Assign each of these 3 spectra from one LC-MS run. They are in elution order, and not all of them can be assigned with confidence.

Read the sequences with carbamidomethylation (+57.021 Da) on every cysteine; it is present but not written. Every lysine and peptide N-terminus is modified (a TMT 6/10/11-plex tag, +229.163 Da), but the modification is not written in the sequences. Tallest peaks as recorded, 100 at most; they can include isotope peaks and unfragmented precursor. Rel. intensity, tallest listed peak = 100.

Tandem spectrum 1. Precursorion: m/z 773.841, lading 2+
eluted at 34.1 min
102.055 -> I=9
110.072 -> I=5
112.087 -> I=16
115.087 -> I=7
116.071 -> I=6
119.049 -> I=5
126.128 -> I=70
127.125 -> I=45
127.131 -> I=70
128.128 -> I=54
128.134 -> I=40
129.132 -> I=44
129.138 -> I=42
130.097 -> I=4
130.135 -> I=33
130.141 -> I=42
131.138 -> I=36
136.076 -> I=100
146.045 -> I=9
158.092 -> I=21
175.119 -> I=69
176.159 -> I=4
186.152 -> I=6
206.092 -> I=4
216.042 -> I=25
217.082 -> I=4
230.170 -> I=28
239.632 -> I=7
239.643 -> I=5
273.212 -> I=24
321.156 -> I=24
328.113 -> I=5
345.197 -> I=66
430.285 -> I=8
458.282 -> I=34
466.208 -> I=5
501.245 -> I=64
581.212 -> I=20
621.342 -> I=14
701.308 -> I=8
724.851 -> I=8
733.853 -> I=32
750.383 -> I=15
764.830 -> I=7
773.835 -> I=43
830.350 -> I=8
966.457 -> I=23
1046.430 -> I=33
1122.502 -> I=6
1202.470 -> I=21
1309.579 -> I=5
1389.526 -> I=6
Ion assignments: immonium E (102.055), immonium R-NH3 (112.087), tag reporter (126.128), tag reporter (127.125), tag reporter (127.131), tag reporter (128.128), tag reporter (128.134), tag reporter (129.132), tag reporter (129.138), tag reporter (130.135), tag reporter (130.141), tag reporter (131.138), immonium Y (136.076), y1-NH3 (158.092), y1 (175.119), immonium Y(ph) (216.042), int. TD (217.082), cleaved tag (230.170), y2-NH3 (321.156), b1 (345.197), a2 (430.285), b2 (458.282), y3 (501.245), b3 (701.308), prec-H3PO4²⁺ (724.851), prec-H2O²⁺ (764.830), prec²⁺ (773.835), b4 (830.350), b6 (1046.430), y8 (1202.470)
Ranked matches: {"DIY[Phospho]ETDYYR": "75%", "DIYETDY[Phospho]YR": "20%"}
The fragments leave the site open.

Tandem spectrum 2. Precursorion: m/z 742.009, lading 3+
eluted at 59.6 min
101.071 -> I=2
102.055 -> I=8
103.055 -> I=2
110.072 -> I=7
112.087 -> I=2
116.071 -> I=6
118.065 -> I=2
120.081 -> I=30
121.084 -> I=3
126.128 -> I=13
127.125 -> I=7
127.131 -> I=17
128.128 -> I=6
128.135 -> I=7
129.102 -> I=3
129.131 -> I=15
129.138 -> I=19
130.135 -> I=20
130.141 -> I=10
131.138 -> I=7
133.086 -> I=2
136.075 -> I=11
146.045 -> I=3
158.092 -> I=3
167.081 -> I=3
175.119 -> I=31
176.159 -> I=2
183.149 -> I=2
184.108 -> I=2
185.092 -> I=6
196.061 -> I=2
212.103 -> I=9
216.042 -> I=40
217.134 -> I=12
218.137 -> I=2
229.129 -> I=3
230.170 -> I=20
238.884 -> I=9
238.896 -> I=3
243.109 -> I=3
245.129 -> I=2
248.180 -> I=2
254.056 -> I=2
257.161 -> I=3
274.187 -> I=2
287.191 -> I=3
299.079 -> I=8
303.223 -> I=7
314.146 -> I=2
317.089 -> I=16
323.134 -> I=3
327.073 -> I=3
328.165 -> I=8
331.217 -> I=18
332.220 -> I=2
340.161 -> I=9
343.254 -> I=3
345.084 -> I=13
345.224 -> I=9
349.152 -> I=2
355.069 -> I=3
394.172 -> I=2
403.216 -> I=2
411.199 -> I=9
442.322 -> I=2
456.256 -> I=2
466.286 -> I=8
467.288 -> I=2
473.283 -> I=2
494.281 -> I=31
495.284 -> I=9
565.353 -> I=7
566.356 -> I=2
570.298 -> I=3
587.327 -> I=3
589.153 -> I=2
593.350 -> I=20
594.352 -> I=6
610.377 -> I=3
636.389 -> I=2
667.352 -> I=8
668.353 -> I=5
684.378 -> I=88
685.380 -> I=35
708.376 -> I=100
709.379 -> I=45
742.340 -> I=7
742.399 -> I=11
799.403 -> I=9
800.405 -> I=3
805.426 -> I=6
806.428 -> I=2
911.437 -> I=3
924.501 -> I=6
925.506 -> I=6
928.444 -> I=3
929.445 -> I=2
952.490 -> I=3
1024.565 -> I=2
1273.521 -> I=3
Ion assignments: immonium Q (101.071), immonium E (102.055), immonium R-NH3 (112.087), immonium F (120.081), immonium F iso1 (121.084), tag reporter (126.128), tag reporter (127.125), tag reporter (127.131), tag reporter (128.128), tag reporter (128.135), tag reporter (129.131), tag reporter (129.138), tag reporter (130.135), tag reporter (130.141), tag reporter (131.138), immonium Y (136.075), y1-NH3 (158.092), y1 (175.119), int. PN-CO (184.108), int. PN (212.103), immonium Y(ph) (216.042), int. PF-CO (217.134), int. PF-CO iso1 (218.137), cleaved tag (230.170), int. NQ (243.109), int. PF (245.129), y2-NH3 (257.161), y2 (274.187), a1 (303.223), int. NQA (314.146), int. TY[Phospho]-CO (317.089), int. TY[Phospho]-H2O (327.073), b1 (331.217), b1 iso1 (332.220), int. PNQ (340.161), int. TY[Phospho] (345.084), y3 (345.224), int. PNQA (411.199), y4-NH3 (456.256), a2 (466.286), a2 iso1 (467.288), y4 (473.283), b2 (494.281), b2 iso1 (495.284), a3 (565.353), a3 iso1 (566.356), y5-NH3 (570.298), y5 (587.327), int. TY[Phospho]ED (589.153), b3 (593.350), b3 iso1 (594.352), y6-NH3 (667.352), y6-NH3 iso1 (668.353), y6 (684.378), y6 iso1 (685.380), b4 (708.376), b4 iso1 (709.379), y7 (799.403), y7 iso1 (800.405), b5 (805.426), b5 iso1 (806.428), a6 (924.501), a6 iso1 (925.506), y8 (928.444), y8 iso1 (929.445), b6 (952.490)
Ranked matches: {"TYVDPFTY[Phospho]EDPNQAVR": "90%", "TYVDPFT[Phospho]YEDPNQAVR": "10%"}
The fragments leave the site open.
Molecular formula: C94[13C]4H144N22[15N]O34P; Theoretical neutral mass: 2223.0088 Da; Taxon: Homo sapiens

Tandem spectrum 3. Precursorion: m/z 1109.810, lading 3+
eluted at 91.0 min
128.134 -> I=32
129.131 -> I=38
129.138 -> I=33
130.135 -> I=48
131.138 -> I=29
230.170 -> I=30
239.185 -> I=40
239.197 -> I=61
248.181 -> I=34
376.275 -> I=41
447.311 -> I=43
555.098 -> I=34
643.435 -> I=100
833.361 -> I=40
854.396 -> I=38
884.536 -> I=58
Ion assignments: tag reporter (128.134), tag reporter (129.131), tag reporter (129.138), tag reporter (130.135), tag reporter (131.138), cleaved tag (230.170), y1 (376.275), y2 (447.311), y4 (643.435), b6 (833.361), y7 (884.536)
Ranked matches: {"CSPSGDSEGGEY[Phospho]CSILDCCPGSPVAK": "50%"}

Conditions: Sample: Homo sapiens. The sample: material: epithelial cells; health: HER2-positive breast cancer; extract: phosphotyrosine immunoprecipitation and IMAC phosphopeptide enrichment. Proteins were cut into peptides with trypsin. Which instrument and fragmentation? Q Exactive and HCD.